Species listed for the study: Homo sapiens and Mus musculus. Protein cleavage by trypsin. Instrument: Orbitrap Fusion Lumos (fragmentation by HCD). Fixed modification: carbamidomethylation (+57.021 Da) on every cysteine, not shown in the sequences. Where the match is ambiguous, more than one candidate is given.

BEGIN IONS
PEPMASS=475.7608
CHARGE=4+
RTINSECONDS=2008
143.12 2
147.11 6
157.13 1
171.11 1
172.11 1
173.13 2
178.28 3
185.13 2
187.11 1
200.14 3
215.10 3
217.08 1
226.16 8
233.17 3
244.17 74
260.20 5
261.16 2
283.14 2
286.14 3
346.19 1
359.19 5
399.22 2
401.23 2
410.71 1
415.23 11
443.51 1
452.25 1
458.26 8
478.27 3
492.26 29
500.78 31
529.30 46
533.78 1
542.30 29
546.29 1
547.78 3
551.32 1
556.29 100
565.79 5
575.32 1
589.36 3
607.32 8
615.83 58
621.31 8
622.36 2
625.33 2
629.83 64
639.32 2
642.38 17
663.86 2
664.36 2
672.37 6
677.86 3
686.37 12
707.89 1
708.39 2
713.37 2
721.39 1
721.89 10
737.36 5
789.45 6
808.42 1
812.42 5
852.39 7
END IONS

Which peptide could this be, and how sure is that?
{"SGCRRIVPGQFLAVDPK": "99%"}

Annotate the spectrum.
143.12 internal AV-CO
147.11 y1
157.13 internal LA-CO
171.11 internal AV
185.13 internal LA
187.11 internal VD-CO
215.10 internal VD
226.16 y2-H2O
233.17 internal FL-CO
244.17 y2
261.16 internal FL
283.14 internal PGQ
286.14 internal AVD
359.19 y3
399.22 internal LAVD
415.23 b7 2+
458.26 y4
492.26 b9 2+
529.30 y5
547.78 b10-NH3 2+
556.29 b10 2+
621.31 b11-NH3 2+
629.83 b11 2+
642.38 y6
677.86 b12-NH3 2+
686.37 b12 2+
713.37 b13-NH3 2+
721.89 b13 2+
789.45 y7
812.42 b7-NH3

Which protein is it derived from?
Splicing factor 3B subunit 3 (SF3B3, Q15393, Homo sapiens), residues 110 to 126 (other genes whose proteins hold it: 1).

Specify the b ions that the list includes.
b7, b9, b10, b11, b12 and b13.

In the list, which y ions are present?
y1, y2, y3, y4, y5, y6 and y7.